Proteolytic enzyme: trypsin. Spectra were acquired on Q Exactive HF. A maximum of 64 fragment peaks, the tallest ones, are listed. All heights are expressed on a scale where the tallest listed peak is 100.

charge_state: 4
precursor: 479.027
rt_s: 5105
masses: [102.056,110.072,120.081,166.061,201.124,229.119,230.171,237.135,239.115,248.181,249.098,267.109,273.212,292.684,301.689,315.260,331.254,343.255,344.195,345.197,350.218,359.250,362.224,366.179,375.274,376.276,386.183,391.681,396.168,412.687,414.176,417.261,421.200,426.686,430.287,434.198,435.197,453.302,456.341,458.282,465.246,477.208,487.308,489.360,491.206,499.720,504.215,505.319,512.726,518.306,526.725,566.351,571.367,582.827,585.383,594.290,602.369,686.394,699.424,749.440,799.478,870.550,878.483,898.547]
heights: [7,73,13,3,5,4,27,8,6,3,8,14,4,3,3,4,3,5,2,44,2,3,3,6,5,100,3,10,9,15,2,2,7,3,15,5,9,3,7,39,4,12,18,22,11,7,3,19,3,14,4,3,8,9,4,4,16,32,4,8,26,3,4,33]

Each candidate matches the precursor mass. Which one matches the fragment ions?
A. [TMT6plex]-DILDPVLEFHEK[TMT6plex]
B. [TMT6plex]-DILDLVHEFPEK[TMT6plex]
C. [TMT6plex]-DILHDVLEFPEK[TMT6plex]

The peptide is [TMT6plex]-DILDLVHEFPEK[TMT6plex] (B).

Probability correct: 99%
Identified fragments: {"imm(E)": 102.056, "imm(H)": 110.072, "imm(F)": 120.081, "int LD-CO": 201.124, "int LD": 229.119, "tag ion": 230.171, "int VH": 237.135, "int HE-CO": 239.115, "int HE-H2O": 249.098, "int HE": 267.109, "y3-H2O++": 292.684, "y3++": 301.689, "b1+": 345.197, "int LVH": 350.218, "y1-NH3+": 359.250, "int VHE": 366.179, "y1+": 376.276, "int HEF-H2O": 396.168, "int HEF": 414.176, "a2+": 430.287, "b2+": 458.282, "int DLVH": 465.246, "y2-H2O+": 487.308, "y2+": 505.319, "b7++": 518.306, "b3+": 571.367, "b8++": 582.827, "y3+": 602.369, "b4+": 686.394, "y4+": 749.440, "b5+": 799.478, "a6+": 870.550, "y5+": 878.483, "b6+": 898.547}